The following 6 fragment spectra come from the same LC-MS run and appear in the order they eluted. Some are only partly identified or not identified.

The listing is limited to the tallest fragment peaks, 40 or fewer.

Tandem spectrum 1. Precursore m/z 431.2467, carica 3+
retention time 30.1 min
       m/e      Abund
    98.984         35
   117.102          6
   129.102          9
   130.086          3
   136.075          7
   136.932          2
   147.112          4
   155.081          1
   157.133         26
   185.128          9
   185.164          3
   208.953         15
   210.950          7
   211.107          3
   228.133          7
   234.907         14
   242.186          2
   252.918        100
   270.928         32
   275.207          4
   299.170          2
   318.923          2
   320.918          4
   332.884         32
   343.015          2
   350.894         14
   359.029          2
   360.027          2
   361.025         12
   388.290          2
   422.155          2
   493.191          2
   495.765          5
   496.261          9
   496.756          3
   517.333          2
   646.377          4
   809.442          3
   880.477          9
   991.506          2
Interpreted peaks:
a2: 157.133
y7: 880.477
y8-NH3++: 496.261
y1-H2O: 129.102
b2: 185.128
Y immonium: 136.075
y8-H2O++: 495.765
y5: 646.377
y2: 275.207
y1: 147.112
y6: 809.442
y1-NH3: 130.086
int(AYEE): 493.191
y4: 517.333
int(YEE): 422.155
y3: 388.290
int(VQA): 299.170
y8-NH3: 991.506
Likeliest peptide: ALVQAYEELKK
Posterior probability: 99%
Also possible: none close

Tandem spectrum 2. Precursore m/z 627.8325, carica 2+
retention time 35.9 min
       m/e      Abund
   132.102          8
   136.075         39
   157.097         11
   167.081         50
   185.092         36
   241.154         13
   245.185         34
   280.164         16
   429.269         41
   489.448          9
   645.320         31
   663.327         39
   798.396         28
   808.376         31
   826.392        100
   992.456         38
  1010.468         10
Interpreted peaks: no assignments
Likeliest peptide: none found

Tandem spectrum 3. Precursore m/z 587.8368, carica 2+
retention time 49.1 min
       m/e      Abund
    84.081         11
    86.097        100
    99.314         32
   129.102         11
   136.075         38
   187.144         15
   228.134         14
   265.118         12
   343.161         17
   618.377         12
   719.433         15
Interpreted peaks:
L/I immonium: 86.097
b3: 343.161
y7: 719.433
b2: 228.134
y6: 618.377
K-NH3 immonium: 84.081
y1-H2O: 129.102
Likeliest peptide: LNDLTSTLLGK
Posterior probability: 90%
Also possible: none close

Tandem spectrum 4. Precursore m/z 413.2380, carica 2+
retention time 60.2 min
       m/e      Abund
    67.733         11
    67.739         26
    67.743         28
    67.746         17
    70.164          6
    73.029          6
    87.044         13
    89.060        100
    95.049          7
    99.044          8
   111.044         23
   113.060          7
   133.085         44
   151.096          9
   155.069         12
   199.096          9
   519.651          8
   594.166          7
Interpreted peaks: no assignments
Likeliest peptide: none found

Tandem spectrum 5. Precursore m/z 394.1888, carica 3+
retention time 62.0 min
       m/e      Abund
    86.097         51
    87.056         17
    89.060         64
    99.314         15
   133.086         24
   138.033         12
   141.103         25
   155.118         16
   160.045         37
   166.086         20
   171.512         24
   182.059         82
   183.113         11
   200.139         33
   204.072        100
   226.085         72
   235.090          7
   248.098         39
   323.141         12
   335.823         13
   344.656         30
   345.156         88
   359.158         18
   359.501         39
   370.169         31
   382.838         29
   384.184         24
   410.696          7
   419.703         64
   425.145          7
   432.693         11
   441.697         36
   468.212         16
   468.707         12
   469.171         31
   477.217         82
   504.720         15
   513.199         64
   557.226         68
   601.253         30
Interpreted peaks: no assignments
Likeliest peptide: not identified

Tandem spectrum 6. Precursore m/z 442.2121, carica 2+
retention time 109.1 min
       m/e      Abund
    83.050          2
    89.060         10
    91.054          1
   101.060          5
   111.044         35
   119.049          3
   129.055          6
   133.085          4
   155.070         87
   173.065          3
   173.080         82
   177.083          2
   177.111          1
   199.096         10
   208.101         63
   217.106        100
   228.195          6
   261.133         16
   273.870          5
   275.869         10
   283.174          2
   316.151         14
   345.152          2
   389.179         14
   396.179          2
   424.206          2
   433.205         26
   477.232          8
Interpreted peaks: no assignments
Likeliest peptide: none found

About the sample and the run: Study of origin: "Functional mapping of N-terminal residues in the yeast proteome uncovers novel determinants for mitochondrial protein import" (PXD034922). Derived from Saccharomyces cerevisiae. The sample: strain: BY4741; material: cells; genotype: NAT3-protein A tagged; treatment: bait Nat3p (NatB); extract: IgG affinity purification of translating ribosomes (sel-TRAP). Protein digestion was performed with trypsin. Acquisition: HCD on Q Exactive.